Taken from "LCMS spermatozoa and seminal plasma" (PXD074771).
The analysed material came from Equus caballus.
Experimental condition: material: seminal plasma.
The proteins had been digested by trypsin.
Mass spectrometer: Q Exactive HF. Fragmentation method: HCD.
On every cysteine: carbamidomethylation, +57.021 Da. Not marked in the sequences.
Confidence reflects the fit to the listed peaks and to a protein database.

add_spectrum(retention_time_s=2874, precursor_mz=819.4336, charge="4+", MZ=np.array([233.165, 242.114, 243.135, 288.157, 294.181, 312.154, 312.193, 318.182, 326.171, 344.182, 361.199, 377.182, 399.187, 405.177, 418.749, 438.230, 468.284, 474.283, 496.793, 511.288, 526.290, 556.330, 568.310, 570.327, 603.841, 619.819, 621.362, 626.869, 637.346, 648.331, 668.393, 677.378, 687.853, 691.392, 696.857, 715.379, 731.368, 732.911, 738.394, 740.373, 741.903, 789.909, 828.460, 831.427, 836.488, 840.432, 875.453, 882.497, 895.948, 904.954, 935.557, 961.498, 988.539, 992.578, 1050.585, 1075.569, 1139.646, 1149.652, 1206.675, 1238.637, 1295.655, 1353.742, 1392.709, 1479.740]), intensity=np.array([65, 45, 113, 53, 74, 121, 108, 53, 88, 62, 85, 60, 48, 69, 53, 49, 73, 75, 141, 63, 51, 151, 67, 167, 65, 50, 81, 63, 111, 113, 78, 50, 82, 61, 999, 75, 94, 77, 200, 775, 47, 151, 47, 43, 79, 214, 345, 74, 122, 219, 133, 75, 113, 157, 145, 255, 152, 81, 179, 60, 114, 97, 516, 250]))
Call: DVPLTIKDPAVGFLETVSPGYSIHTYLWR (prob. 99%)
Mods: none
Elemental formula: C154H232N36O43
Calculated monoisotopic mass: 3273.7074 Da
Intensity explained: 78%
Backbone bonds with an ion: 21 of 28
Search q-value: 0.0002
From protein: Glucosylceramidase (GBA1, F6WDY8)
Position in protein: 558-586
Protein's organism: Equus caballus
Precursor neutral mass: 3273.705 Da
Stretches of unproven order: D1-P3, L4-T5, I6-D8, P9-A10, W28-R29
Peak assignments:
242.114	int. SPG
243.135	int. LE
288.157	int. TVS
294.181	int. PLT-H2O
312.154	b_3
312.193	int. PLT
318.182	int. GFL
326.171	int. LET-H2O
344.182	int. LET
361.199	y_2
405.177	int. SPGY
438.230	y_6++
474.283	y_3
526.290	b_5
603.841	b_12++
619.819	y_9++
621.362	b_6-H2O
637.346	y_4
648.331	y_10++
677.378	b_13++
687.853	y_11-H2O++
696.857	y_11++
731.368	y_12-H2O++
738.394	y_5
740.373	y_12++
789.909	y_13++
831.427	y_14-H2O++
840.432	y_14++
875.453	y_6
882.497	b_8
895.948	y_15-H2O++
904.954	y_15++
961.498	y_16++
988.539	y_7
1050.585	b_10
1075.569	y_8
1149.652	b_11
1206.675	b_12
1238.637	y_9
1295.655	y_10
1353.742	b_13
1392.709	y_11
1479.740	y_12